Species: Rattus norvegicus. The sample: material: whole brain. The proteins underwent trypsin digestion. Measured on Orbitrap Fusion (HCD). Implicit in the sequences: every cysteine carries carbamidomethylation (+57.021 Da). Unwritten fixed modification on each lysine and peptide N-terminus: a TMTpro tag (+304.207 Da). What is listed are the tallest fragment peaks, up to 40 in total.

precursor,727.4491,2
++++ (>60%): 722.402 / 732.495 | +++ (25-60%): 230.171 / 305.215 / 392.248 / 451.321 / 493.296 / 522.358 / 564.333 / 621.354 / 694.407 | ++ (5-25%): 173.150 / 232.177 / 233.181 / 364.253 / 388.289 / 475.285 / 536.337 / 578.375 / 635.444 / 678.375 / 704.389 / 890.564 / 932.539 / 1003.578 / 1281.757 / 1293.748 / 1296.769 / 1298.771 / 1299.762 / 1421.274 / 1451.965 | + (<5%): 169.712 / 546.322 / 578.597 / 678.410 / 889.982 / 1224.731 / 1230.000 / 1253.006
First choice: STAGTPLAK
Probability: 99%
Modified residues: only the fixed ones
Molecular formula: C52[13C]14H114N12[15N]4O19
Calculated monoisotopic mass: 1452.8797 Da
Intensity explained: 73%
Cleavages seen: 8 of 8
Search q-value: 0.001
From protein: Myosin light chain 6B like 1 (Myl6bl1, D3ZHA7)
Species: Rattus norvegicus
Neutral mass: 1452.884 Da
Order not fixed by the main ion series: none
Labelled peaks: 305.215 cleaved tag, 364.253 a1, 392.248 b1, 451.321 y1, 475.285 b2-H2O, 493.296 b2, 522.358 y2, 536.337 a3, 546.322 b3-H2O, 564.333 b3, 621.354 b4, 635.444 y3, 694.407 a5, 704.389 b5-H2O, 722.402 b5, 732.495 y4, 890.564 y6, 932.539 b7, 1003.578 b8